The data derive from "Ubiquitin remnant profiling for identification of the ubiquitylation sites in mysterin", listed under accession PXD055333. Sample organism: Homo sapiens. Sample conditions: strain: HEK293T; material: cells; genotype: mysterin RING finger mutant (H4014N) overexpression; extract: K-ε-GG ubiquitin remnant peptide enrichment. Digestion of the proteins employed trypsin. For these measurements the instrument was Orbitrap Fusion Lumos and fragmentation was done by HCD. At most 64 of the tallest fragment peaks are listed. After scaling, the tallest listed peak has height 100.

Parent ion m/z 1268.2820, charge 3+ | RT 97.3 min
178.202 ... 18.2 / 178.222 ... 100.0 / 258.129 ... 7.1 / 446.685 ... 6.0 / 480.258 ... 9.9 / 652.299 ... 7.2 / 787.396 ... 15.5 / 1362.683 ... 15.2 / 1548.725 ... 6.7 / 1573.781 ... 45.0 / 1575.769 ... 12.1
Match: SGFNPNQGFFK[GG]TTNEGLLYPNPAAQMLVGDSFAR (60%); alternatively another sequence or form (40%)
Fragment assignments:
mz,ion
480.26,y4
652.30,y6
787.40,y15(2+)
1362.68,y13
1573.78,y15